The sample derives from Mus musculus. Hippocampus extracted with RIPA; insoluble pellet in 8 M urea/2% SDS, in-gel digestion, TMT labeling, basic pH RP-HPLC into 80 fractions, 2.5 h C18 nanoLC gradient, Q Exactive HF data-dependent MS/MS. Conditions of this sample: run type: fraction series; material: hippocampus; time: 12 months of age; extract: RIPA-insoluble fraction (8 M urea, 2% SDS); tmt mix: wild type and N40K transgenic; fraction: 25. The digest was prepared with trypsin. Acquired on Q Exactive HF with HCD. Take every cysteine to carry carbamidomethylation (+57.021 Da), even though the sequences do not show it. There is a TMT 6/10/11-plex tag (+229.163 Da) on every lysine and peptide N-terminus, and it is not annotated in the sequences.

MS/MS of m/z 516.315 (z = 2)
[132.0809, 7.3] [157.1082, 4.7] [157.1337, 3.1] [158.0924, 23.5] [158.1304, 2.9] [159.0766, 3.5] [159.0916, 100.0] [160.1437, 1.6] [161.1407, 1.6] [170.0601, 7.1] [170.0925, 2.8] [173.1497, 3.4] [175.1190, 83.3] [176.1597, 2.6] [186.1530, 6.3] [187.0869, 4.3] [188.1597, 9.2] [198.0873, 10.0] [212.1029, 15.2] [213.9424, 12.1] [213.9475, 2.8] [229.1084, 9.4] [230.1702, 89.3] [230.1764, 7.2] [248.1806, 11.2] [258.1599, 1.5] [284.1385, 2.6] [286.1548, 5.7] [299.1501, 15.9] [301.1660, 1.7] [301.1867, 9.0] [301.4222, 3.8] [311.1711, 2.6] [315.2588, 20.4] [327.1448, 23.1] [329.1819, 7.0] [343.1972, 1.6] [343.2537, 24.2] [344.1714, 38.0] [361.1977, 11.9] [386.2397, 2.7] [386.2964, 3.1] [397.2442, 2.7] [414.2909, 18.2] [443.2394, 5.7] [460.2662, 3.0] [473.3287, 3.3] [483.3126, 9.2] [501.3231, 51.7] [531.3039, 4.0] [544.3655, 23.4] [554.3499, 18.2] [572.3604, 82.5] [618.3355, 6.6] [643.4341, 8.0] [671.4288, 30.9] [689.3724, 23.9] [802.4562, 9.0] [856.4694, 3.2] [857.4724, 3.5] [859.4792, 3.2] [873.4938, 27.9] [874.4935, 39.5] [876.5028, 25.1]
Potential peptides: {"IASAVWR": "99%"}
PTMs: only the fixed ones; Molecular formula: C45[13C]4H79N12[15N]O11; Calculated monoisotopic mass: 1030.6127 Da; Matched intensity: 70%; Bond coverage: 6 of 6; Protein match: MAM domain-containing glycosylphosphatidylinositol anchor protein 1 (Mdga1, Q0PMG2); Measured neutral mass: 1030.615 Da; Residues whose order the peaks leave open: none
Assigned peaks: 175.1190 (y1) | 361.1977 (y2) | 460.2662 (y3) | 531.3039 (y4) | 618.3355 (y5) | 689.3724 (y6) | 343.2537 (b1) | 414.2909 (b2) | 501.3231 (b3) | 572.3604 (b4) | 671.4288 (b5) | 157.1082 (y1-18) | 158.0924 (y1-17) | 344.1714 (y2-17) | 443.2394 (y3-17) | 483.3126 (b3-18) | 554.3499 (b4-18) | 315.2588 (a1) | 386.2964 (a2) | 473.3287 (a3) | 544.3655 (a4) | 643.4341 (a5) | 159.0766 (AS internal) | 258.1599 (VW-28 internal) | 286.1548 (VW internal) | 329.1819 (ASAV internal) | 159.0916 (Imm-W) | 230.1702 (whole tag)